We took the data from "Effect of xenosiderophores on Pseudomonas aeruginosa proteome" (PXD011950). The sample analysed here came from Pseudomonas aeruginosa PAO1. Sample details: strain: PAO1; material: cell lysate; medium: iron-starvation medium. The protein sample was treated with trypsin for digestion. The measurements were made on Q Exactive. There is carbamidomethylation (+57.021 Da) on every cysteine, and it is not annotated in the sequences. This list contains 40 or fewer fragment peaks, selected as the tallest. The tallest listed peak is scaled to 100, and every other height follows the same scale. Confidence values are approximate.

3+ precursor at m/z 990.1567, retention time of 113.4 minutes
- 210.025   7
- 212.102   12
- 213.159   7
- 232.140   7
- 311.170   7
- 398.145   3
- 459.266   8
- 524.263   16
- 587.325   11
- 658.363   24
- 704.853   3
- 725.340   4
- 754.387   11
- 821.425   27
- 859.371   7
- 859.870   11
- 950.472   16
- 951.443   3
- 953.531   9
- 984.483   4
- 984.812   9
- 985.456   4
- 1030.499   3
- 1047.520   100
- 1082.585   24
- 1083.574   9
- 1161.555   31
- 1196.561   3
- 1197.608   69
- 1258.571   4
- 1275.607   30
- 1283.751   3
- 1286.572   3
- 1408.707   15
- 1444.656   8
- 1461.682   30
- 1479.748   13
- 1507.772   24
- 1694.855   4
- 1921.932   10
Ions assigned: int PN 212.102 | b2+ 213.159 | y2+ 232.140 | int PNV 311.170 | y4+ 459.266 | y9++ 524.263 | y5+ 587.325 | y6+ 658.363 | b12++ 704.853 | int PNVWNN 725.340 | b13++ 754.387 | y7+ 821.425 | y8+ 950.472 | b8+ 953.531 | parent-NH3+++ 984.483 | parent-NH3+++ M+1 984.812 | y9-NH3+ 1030.499 | y9+ 1047.520 | b9+ 1082.585 | y10+ 1161.555 | b10+ 1197.608 | y11-NH3+ 1258.571 | y11+ 1275.607 | b12+ 1408.707 | y12-NH3+ 1444.656 | y12+ 1461.682 | b13+ 1507.772 | b16+ 1921.932
Call: LVEVNRELEDPNVWNNPEYAQNLGR
ID confidence: 0.99
Mods: none; Theoretical neutral mass: 2967.4475 Da; Precursor error: +0.3 ppm; Share of listed intensity explained: 88%; Bonds covered: 15 of 24; Order not fixed by the main ion series: L1-V2, E3-L8, P11-N12, N22-L23, G24-R25